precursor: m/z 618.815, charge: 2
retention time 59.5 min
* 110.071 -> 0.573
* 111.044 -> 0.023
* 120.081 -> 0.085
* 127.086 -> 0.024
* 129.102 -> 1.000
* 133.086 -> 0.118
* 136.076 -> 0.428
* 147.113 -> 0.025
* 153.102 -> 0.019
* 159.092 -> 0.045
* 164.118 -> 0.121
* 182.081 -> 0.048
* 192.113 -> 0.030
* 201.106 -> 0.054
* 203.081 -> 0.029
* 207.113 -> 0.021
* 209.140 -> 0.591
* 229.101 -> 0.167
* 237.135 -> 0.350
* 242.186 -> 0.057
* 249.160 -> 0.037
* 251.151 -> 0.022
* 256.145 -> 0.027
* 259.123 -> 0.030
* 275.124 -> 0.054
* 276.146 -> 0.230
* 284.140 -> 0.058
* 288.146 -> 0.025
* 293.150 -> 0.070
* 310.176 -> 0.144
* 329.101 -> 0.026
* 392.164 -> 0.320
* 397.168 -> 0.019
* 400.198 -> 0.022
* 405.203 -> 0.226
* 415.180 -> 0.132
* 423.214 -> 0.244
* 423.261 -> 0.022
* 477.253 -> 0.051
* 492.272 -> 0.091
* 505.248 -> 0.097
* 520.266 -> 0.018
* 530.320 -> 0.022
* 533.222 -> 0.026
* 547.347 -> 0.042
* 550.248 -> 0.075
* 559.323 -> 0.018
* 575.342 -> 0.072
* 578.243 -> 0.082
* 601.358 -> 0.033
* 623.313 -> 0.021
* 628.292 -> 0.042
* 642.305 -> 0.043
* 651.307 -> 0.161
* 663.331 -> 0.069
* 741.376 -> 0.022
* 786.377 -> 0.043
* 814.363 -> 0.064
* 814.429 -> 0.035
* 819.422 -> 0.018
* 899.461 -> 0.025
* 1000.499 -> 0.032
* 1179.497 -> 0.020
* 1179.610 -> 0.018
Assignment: HVWPMYLKY - 99%
Mods: none; Elemental formula: C62H85N13O12S; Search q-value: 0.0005; Source protein: Nicotinamide riboside kinase 1 (NMRK1, Q9NWW6); Location: 146-154; Species: Homo sapiens; Observed mass: 1235.615 Da; Order not shown by the fragments: H1-V2
Peaks accounted for:
- 182.081: y1 +Y
- 310.176: y2 +K
- 423.261: y3 +L
- 1000.499: y7
- 237.135: b2 +HV
- 423.214: b3 +W
- 520.266: b4 +P
- 651.307: b5 +M
- 293.150: y2-NH3
- 405.203: b3-H2O
- 209.140: a2
- 492.272: a4
- 623.313: a5
- 201.106: internal-PM-CO
- 229.101: internal-PM
- 242.186: internal-LK
- 256.145: internal-WP-CO
- 284.140: internal-WP
- 392.164: internal-PMY
- 415.180: internal-WPM
- 505.248: internal-PMYL
- 578.243: internal-WPMY
- 110.071: immonium H
- 136.076: immonium Y
- 159.092: immonium W

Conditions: The specimen is from Homo sapiens. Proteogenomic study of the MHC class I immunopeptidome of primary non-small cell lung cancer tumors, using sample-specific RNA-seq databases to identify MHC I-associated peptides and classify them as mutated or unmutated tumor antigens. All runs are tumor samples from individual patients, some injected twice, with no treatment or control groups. Sample conditions: material: lung tumor tissue; clinical group: non-small cell lung carcinoma; extract: MHC class I immunoprecipitation (W6/32), eluted peptides. Digestion protocol: none (no protease). Analysis was carried out on orbitrap.